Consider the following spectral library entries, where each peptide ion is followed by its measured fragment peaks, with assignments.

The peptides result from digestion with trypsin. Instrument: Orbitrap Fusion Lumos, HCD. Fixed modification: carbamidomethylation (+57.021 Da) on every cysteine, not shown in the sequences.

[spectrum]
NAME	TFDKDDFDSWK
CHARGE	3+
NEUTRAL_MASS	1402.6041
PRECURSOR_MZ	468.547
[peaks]
104.054  167
120.082  999 "immonium F"
129.103  654 "y1-H2O"
130.070  235
130.087  226 "y1-NH3"
136.077  323
147.114  527 "y1"
159.093  350 "immonium W"
175.092  676
199.074  167
201.125  251
203.087  339
221.130  724 "a2"
226.121  225
227.068  177
245.079  214
248.163  249
260.199  553
263.105  147
298.142  209
312.195  170
326.137  246
333.196  196 "y2"
334.143  362
375.228  268
420.228  260 "y3"
458.302  766
520.742  145 "y8²⁺"
522.296  426
535.257  219 "y4"
578.260  151 "y9²⁺"
586.361  573
593.337  813
682.327  155 "y5"
692.406  203
733.432  687
765.410  136
797.352  142 "y6"
804.471  326
912.378  481 "y7"
Chance of being right: 99%